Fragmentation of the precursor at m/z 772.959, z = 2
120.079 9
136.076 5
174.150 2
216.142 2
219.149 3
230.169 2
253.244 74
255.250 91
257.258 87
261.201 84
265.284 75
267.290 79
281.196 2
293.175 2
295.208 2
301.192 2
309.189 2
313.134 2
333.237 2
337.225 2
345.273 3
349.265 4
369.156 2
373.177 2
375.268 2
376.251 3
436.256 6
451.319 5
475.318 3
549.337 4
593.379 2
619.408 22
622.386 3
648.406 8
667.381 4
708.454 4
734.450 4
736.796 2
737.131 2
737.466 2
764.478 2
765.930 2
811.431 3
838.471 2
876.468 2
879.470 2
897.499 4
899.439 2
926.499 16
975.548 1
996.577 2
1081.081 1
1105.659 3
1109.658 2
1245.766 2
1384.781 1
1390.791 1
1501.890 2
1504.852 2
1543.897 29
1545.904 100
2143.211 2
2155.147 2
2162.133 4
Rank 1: (+304.21)-MLVYDPAK(+304.21)
Estimated confidence: 0.90
Close rivals: -
PTMs: a TMTpro tag on the N-terminus and a TMTpro tag on K8
Molecular formula: C59[13C]14H119N11[15N]4O18S
Share of listed intensity explained: 10%
Source protein: Cell division control protein 2-like (Cdk1, G3HVL1)
Location: 267-274
Species: Cricetulus griseus
Neutral mass: 1543.903 Da
Residues whose order the peaks leave open: P6-A7
Fragment assignments:
imm(Y) 136.08
b1 436.26
y1 451.32
b2 549.34
y3 619.41
b3 648.41
y4 734.45
y5 897.50
b5 926.50
y6 996.58
y7 1109.66

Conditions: Biological source: Cricetulus griseus. Proteins were digested with trypsin. MS/MS acquired on timsTOF Pro.